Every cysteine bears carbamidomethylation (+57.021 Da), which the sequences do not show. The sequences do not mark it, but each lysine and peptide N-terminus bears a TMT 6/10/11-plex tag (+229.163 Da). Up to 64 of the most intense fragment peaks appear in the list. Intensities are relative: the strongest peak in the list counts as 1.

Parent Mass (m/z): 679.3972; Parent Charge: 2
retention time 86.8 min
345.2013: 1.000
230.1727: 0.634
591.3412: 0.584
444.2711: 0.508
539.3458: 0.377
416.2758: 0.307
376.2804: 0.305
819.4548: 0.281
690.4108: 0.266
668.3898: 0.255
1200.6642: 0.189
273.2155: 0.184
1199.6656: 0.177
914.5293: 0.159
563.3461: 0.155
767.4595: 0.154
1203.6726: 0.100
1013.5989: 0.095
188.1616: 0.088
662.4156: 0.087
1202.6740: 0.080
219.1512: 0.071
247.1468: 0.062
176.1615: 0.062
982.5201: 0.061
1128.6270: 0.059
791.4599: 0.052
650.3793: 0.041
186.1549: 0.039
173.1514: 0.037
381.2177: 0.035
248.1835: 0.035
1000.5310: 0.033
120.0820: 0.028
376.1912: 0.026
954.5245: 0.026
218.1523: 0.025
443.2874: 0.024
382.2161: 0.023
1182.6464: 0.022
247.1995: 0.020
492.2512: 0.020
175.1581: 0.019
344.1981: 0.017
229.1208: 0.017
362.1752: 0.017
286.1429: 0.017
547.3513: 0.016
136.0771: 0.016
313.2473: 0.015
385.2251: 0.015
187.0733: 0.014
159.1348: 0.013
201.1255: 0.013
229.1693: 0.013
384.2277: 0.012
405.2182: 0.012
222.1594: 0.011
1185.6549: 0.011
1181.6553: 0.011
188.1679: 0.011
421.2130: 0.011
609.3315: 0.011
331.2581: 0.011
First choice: DVFVEYK
Chance of being right: 99%
Chemical formula: C59[13C]8H102N10[15N]2O17
Error: +7.6 ppm
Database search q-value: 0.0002
Species: Desulfitobacterium hafniense
Measured neutral mass: 1356.780 Da
Marked peaks:
345.2013: 1.000 [b1]
230.1727: 0.634 [cleaved tag]
591.3412: 0.584 [b3]
444.2711: 0.508 [b2]
539.3458: 0.377 [y2]
416.2758: 0.307 [a2]
376.2804: 0.305 [y1]
819.4548: 0.281 [b5]
690.4108: 0.266 [b4]
668.3898: 0.255 [y3]
1200.6642: 0.189 [n/a]
273.2155: 0.184 [n/a]
1199.6656: 0.177 [n/a]
914.5293: 0.159 [y5]
563.3461: 0.155 [a3]
767.4595: 0.154 [y4]
1203.6726: 0.100 [n/a]
1013.5989: 0.095 [y6]
188.1616: 0.088 [n/a]
662.4156: 0.087 [a4]
1202.6740: 0.080 [n/a]
219.1512: 0.071 [int. VF-CO]
247.1468: 0.062 [int. VF]
176.1615: 0.062 [n/a]
982.5201: 0.061 [b6]
1128.6270: 0.059 [n/a]
791.4599: 0.052 [a5]
650.3793: 0.041 [y3-H2O]
186.1549: 0.039 [n/a]
173.1514: 0.037 [n/a]
381.2177: 0.035 [n/a]
248.1835: 0.035 [n/a]
1000.5310: 0.033 [n/a]
120.0820: 0.028 [imm. F]
376.1912: 0.026 [int. FVE]
954.5245: 0.026 [a6]
218.1523: 0.025 [n/a]
443.2874: 0.024 [n/a]
382.2161: 0.023 [n/a]
1182.6464: 0.022 [n/a]
247.1995: 0.020 [n/a]
492.2512: 0.020 [n/a]
175.1581: 0.019 [n/a]
344.1981: 0.017 [n/a]
229.1208: 0.017 [int. VE]
362.1752: 0.017 [n/a]
286.1429: 0.017 [n/a]
547.3513: 0.016 [n/a]
136.0771: 0.016 [imm. Y]
313.2473: 0.015 [n/a]
385.2251: 0.015 [n/a]
187.0733: 0.014 [n/a]
159.1348: 0.013 [n/a]
201.1255: 0.013 [int. VE-CO]
229.1693: 0.013 [n/a]
384.2277: 0.012 [n/a]
405.2182: 0.012 [n/a]
222.1594: 0.011 [n/a]
1185.6549: 0.011 [n/a]
1181.6553: 0.011 [n/a]
188.1679: 0.011 [n/a]
421.2130: 0.011 [n/a]
609.3315: 0.011 [n/a]
331.2581: 0.011 [n/a]

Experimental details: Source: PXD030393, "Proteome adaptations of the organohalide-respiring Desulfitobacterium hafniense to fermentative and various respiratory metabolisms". The sample comes from Desulfitobacterium hafniense DCB-2. Recorded for this sample: strain: DCB-2; material: cells; extract: OFF-Gel peptide fraction; fraction: 01. Digested with trypsin. Mass spectrometer: Orbitrap Fusion Lumos. Fragmentation method: HCD.